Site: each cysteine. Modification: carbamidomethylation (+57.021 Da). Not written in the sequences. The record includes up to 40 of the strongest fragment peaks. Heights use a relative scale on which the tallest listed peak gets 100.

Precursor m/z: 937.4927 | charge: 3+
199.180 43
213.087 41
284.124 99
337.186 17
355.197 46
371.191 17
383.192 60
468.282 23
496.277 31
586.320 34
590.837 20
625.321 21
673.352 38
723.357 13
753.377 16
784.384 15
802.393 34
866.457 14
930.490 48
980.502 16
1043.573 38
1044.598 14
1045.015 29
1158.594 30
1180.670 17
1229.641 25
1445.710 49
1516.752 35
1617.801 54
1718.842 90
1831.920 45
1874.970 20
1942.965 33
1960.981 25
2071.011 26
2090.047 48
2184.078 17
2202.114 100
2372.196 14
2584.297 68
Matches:
1. LLPDAVLEQLTTASEADIKESPENVK	0.99
Modified residues: none
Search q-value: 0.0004
Order not fixed by the main ion series: P3-D4, A5-V6, S14-E15, P22-K26
Peak assignments:
- y5, 586.32
- y6, 673.35
- y7, 802.39
- y8, 930.49
- y9, 1043.57
- y10, 1158.59
- y11, 1229.64
- y13, 1445.71
- y13(2+), 723.36
- y14, 1516.75
- y15, 1617.80
- y16, 1718.84
- y17, 1831.92
- y18(2+), 980.50
- y19(2+), 1045.02
- y20, 2202.11
- y22, 2372.20
- y24, 2584.30
- y7-18, 784.38
- y18-17, 1942.97
- y19-18, 2071.01
- a2, 199.18
- PD internal, 213.09
- PDA internal, 284.12
- LEQ internal, 371.19
- PDAV internal, 383.19
- PDAVL internal, 496.28
- PDAVLE internal, 625.32

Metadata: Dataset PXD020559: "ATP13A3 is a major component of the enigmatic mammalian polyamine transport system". The sample derives from Cricetulus griseus. The study asks why mutant Chinese hamster ovary cells (CHO-MG) take up less polyamine and resist the polyamine synthesis inhibitor MGBG. Label-free membrane proteomics compared four biological replicates each of wild-type CHO and CHO-MG cells, alongside genome sequencing and knockdown or complementation of ATP13A3. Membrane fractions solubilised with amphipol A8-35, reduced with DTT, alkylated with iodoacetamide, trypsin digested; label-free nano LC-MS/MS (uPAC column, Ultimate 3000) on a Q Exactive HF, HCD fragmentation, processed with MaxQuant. Sample conditions: strain: CHO cells; material: cells; extract: membrane fraction. The protease here was trypsin. Data acquired on Q Exactive HF. Processing: isotope clusters collapsed and converted to charge 1; other peaks left as measured.